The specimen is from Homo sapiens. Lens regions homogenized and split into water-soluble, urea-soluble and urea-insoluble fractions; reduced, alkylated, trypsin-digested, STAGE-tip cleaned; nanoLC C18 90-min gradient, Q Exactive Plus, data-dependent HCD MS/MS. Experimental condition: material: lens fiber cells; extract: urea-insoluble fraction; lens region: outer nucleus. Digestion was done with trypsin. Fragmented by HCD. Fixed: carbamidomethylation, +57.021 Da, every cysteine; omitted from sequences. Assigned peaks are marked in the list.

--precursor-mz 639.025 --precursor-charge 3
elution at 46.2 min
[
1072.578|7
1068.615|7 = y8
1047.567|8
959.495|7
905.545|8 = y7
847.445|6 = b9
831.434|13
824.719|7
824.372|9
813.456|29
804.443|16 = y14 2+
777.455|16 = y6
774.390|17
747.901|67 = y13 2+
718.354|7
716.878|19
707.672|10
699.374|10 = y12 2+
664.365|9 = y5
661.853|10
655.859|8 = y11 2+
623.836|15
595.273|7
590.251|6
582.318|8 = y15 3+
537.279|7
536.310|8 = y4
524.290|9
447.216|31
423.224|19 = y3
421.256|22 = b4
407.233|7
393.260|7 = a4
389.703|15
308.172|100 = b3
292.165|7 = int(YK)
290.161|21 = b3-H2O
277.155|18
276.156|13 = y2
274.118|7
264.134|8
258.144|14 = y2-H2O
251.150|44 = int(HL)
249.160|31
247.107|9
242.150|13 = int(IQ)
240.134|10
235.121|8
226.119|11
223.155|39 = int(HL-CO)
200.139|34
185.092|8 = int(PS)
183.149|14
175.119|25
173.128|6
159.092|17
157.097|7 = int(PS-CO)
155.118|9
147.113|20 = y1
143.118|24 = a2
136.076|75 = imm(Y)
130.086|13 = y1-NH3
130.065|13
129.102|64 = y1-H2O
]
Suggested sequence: AVHLPSGGQYKIQIFEK [99%]
Mods: none
Formula: C89H139N23O24
Calculated monoisotopic mass: 1914.0363 Da
Intensity explained: 59%
Protein: Gamma-crystallin S (CRYGS, P22914)
Protein positions: 85-101
Organism: Homo sapiens
Precursor neutral mass: 1914.053 Da